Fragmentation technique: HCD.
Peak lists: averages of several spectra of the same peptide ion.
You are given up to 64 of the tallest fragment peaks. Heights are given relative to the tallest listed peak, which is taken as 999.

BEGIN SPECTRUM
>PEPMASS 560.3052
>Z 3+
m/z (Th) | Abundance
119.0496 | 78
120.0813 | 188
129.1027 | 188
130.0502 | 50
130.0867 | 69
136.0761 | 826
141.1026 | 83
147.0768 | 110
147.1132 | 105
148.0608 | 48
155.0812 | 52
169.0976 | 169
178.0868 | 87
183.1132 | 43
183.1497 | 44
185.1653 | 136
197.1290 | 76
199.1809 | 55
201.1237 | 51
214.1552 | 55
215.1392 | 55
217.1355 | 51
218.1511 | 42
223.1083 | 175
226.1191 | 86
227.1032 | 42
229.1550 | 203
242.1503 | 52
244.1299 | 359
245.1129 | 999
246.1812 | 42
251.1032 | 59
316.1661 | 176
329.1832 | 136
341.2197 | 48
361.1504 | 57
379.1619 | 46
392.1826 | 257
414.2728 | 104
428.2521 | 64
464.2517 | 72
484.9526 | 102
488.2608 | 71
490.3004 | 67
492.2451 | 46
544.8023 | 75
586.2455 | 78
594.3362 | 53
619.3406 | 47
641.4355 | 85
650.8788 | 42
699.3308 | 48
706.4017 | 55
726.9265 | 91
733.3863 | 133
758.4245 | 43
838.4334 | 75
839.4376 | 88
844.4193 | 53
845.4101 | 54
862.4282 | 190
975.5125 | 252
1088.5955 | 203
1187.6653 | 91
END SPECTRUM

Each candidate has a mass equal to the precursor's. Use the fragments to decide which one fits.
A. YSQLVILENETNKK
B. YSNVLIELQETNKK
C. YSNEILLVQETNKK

A

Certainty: 99%
Assignments: y1 at 147.1132, y4 at 490.3004, y5 at 619.3406, y6 at 733.3863, y7 at 862.4282, y8 at 975.5125, y8 2+ at 488.2608, y9 at 1088.5955, y9 2+ at 544.8023, y10 at 1187.6653, y10 2+ at 594.3362, y11 2+ at 650.8788, y13 2+ at 758.4245, b2 at 251.1032, b3 at 379.1619, b4 at 492.2451, y1-H2O at 129.1027, y1-NH3 at 130.0867, y7-H2O at 844.4193, y12-NH3 2+ at 706.4017, b3-H2O at 361.1504, a2 at 223.1083, a4 at 464.2517, SQL internal at 329.1832, QLV internal at 341.2197, SQLV internal at 428.2521, imm. Y at 136.0761, y7-H2O 13C at 845.4101